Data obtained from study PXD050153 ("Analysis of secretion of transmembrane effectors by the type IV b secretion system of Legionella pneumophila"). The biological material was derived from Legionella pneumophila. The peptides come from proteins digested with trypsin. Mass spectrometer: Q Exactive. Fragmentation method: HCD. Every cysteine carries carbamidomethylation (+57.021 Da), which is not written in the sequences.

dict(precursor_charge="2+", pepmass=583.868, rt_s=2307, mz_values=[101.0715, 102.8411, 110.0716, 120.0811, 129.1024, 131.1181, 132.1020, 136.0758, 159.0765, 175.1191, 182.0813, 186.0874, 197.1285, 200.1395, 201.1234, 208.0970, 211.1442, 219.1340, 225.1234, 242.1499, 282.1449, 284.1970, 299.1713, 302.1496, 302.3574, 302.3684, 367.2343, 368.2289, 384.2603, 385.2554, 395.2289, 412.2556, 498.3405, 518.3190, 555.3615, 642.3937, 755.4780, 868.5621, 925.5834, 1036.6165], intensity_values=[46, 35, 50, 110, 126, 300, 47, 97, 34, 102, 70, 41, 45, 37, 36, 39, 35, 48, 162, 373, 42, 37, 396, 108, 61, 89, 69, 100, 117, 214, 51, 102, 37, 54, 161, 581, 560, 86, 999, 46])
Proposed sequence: LQGLISGIPIR 0.99
Modifications: none; Chemical formula: C53H95N15O14; Matched intensity: 76%; Bonds covered: 8 of 10; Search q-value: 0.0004
Ions assigned: 175.1191: y1, 385.2554: y3, 498.3405: y4, 555.3615: y5, 642.3937: y6, 755.4780: y7, 868.5621: y8, 925.5834: y9, 242.1499: b2, 299.1713: b3, 412.2556: b4, 368.2289: y3-17, 1036.6165: y10-17, 518.3190: y10-18^2+, 225.1234: b2-17, 282.1449: b3-17, 395.2289: b4-17, 384.2603: a4, 186.0874: QG internal, 201.1234: IS internal, 211.1442: IP internal, 284.1970: GLI internal, 101.0715: Q immonium